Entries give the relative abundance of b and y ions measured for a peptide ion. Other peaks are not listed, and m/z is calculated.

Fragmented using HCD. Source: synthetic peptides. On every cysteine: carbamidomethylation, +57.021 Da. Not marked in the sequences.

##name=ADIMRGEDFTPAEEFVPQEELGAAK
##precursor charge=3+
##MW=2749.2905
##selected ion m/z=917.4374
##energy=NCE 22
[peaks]
147.11	9 "y(1)"
218.15	22 "y(2)"
289.19	6 "y(3)"
346.21	31 "y(4)"
459.29	15 "y(5)"
471.75	455 "y(9)++"
518.23	4 "b(9)++"
521.28	58 "y(10)++"
568.76	19 "b(10)++"
587.30	9 "b(5)"
588.34	11 "y(6)"
594.82	7 "y(11)++"
617.28	14 "b(11)++"
652.80	27 "b(12)++"
659.34	6 "y(12)++"
717.32	82 "b(13)++"
723.86	7 "y(13)++"
773.36	39 "b(7)"
781.84	349 "b(14)++"
807.90	144 "y(15)++"
845.44	19 "y(8)"
855.38	260 "b(15)++"
858.43	18 "y(16)++"
888.39	19 "b(8)"
904.91	151 "b(16)++"
942.49	1000 "y(9)"
1035.46	51 "b(9)"
1041.56	130 "y(10)"
1136.50	250 "b(10)"
1188.63	70 "y(11)"
1267.08	5 "b(23)++"
1304.59	26 "b(12)"
1317.67	32 "y(12)"
1433.64	20 "b(13)"
1446.71	14 "y(13)"
1517.75	5 "y(14)"
1562.68	31 "b(14)"
1614.80	12 "y(15)"
1709.75	19 "b(15)"
1808.82	44 "b(16)"
END

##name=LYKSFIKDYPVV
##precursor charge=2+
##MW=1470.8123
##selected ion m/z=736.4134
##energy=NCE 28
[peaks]
118.09	72 "y(1)"
217.15	67 "y(2)"
277.15	298 "b(2)"
314.21	786 "y(3)"
405.25	102 "b(3)"
477.27	166 "y(4)"
492.28	246 "b(4)"
579.81	193 "b(9)++"
598.34	840 "y(10)++"
628.34	512 "b(10)++"
639.35	241 "b(5)"
677.87	614 "b(11)++"
679.87	221 "y(11)++"
720.39	433 "y(6)"
752.43	347 "b(6)"
833.48	275 "y(7)"
880.53	72 "b(7)"
980.55	409 "y(8)"
995.56	161 "b(8)"
1067.58	1000 "y(9)"
1158.62	705 "b(9)"
1195.67	436 "y(10)"
1354.74	61 "b(11)"
END

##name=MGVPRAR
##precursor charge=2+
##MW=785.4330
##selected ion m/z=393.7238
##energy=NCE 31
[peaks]
175.12	355 "y(1)"
189.07	1000 "b(2)"
246.16	115 "y(2)"
250.16	637 "y(4)++"
288.14	197 "b(3)"
299.69	150 "y(5)++"
328.20	226 "y(6)++"
402.26	23 "y(3)"
499.31	693 "y(4)"
541.29	135 "b(5)"
598.38	49 "y(5)"
612.33	67 "b(6)"
655.40	276 "y(6)"
END

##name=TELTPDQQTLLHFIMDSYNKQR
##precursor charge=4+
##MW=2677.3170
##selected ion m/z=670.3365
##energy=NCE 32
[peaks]
175.12	117 "y(1)"
231.10	1000 "b(2)"
303.18	62 "y(2)"
344.18	271 "b(3)"
398.21	168 "y(6)++"
445.23	175 "b(4)"
521.24	46 "y(8)++"
545.32	65 "y(4)"
651.32	139 "y(10)++"
708.38	72 "y(5)"
719.85	279 "y(11)++"
745.37	916 "y(18)+++"
776.39	136 "y(12)++"
779.05	114 "y(19)+++"
795.41	140 "y(6)"
832.93	68 "y(13)++"
883.46	244 "y(14)++"
947.49	89 "y(15)++"
1011.51	122 "y(16)++"
1041.48	235 "y(8)"
1069.03	178 "y(17)++"
1117.55	217 "y(18)++"
1154.56	175 "y(9)"
1301.63	127 "y(10)"
END

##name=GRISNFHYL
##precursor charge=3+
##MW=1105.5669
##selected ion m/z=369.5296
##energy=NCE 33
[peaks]
132.10	344 "y(1)"
214.13	1000 "b(2)"
295.17	90 "y(2)"
327.21	263 "b(3)"
414.25	352 "b(4)"
432.22	198 "y(3)"
528.29	163 "b(5)"
579.29	78 "y(4)"
675.36	173 "b(6)"
END

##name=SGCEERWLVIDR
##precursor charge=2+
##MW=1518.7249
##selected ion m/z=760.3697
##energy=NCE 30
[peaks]
175.12	1000 "y(1)"
290.15	109 "y(2)"
305.09	38 "b(3)"
403.23	140 "y(3)"
479.29	201 "y(7)++"
502.30	123 "y(4)"
509.72	29 "b(8)++"
543.81	311 "y(8)++"
559.26	40 "b(9)++"
615.38	96 "y(5)"
688.34	39 "y(10)++"
716.85	20 "y(11)++"
719.28	87 "b(6)"
801.46	190 "y(6)"
905.36	39 "b(7)"
1018.44	129 "b(8)"
1117.51	160 "b(9)"
1230.59	118 "b(10)"
1345.62	670 "b(11)"
END

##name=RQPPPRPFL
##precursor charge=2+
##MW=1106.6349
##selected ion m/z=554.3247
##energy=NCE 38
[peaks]
132.10	33 "y(1)"
279.17	86 "y(2)"
285.17	511 "b(2)"
363.72	78 "y(6)++"
366.72	353 "b(6)++"
376.22	181 "y(3)"
382.22	72 "b(3)"
412.24	72 "y(7)++"
415.24	35 "b(7)++"
479.27	39 "b(4)"
488.78	42 "b(8)++"
532.32	25 "y(4)"
576.33	31 "b(5)"
629.38	102 "y(5)"
726.43	255 "y(6)"
732.43	24 "b(6)"
823.48	1000 "y(7)"
951.54	206 "y(8)"
END